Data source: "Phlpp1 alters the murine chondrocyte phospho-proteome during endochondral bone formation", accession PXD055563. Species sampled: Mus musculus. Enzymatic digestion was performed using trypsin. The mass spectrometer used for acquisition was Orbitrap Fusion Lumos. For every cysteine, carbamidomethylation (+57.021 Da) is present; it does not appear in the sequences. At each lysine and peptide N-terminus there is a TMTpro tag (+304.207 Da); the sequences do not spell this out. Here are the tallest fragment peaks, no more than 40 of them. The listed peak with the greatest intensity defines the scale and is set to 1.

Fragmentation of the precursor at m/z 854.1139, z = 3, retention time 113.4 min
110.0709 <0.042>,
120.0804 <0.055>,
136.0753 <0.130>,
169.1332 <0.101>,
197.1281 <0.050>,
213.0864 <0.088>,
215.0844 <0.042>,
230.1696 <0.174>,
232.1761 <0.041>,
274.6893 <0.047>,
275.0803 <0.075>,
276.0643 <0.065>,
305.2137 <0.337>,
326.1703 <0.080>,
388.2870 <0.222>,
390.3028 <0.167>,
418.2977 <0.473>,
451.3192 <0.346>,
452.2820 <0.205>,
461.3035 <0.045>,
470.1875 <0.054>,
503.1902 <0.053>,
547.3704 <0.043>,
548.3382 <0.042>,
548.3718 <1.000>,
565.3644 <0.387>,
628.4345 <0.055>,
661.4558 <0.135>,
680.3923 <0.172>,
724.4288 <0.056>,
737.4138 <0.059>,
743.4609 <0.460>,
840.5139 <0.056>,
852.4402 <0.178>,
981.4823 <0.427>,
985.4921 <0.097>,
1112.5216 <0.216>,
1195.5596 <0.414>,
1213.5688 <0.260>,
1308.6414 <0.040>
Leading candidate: FLDGDEMTLADCNLLPK (confidence 0.99)
Formula: C100[13C]14H184N22[15N]4O35S2
Theoretical neutral mass: 2559.3210 Da
Precursor error: -0.4 ppm
Intensity explained: 64%
Cleavages seen: 11 of 16
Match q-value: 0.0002
Source protein: Chloride intracellular channel protein 4 (Clic4, Q9QYB1)
Organism: Mus musculus
Neutral mass: 2559.320 Da
Peak assignments: 548.37 = y2, 981.48 = b6, 1195.56 = b8-H2O, 565.36 = b2, 451.32 = y1, 305.21 = tag ion, 1213.57 = b8, 1112.52 = b7, 452.28 = b1, 852.44 = b5, 680.39 = b3, 661.46 = y3, 275.08 = int(CN), 276.06 = int(DC), 737.41 = b4, 120.08 = immonium F, 503.19 = int(DCNL), 274.69 = y2++, 1308.64 = b9-H2O